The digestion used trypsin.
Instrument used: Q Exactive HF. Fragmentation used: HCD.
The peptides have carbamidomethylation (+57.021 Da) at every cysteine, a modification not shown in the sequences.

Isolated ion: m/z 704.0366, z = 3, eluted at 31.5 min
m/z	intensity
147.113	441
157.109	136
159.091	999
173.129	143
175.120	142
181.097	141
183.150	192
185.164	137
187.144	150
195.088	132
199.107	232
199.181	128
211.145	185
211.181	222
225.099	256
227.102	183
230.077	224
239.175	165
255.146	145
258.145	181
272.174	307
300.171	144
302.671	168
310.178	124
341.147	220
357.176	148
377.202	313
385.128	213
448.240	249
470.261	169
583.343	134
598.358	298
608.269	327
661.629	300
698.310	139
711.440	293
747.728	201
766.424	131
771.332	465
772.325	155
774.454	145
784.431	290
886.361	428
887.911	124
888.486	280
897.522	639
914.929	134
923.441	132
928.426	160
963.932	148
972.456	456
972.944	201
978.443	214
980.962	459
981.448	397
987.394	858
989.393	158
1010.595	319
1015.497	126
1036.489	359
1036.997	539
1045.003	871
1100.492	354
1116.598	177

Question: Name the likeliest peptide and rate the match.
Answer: WLKPTGTLLITDYCATEK - confident

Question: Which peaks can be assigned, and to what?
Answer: 147.113 = y1, 159.091 = imm(W), 258.145 = y2-H2O, 272.174 = a2, 300.171 = b2, 357.176 = int(PTGT), 377.202 = y3, 448.240 = y4, 470.261 = int(PTGTL), 583.343 = int(PTGTLL), 608.269 = y5, 766.424 = b7-H2O, 771.332 = y6, 784.431 = b7, 886.361 = y7, 897.522 = b8, 987.394 = y8, 1010.595 = b9, 1100.492 = y9

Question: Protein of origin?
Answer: Phosphoethanolamine N-methyltransferase (PMT, Q8IDQ9), residues 148 to 165.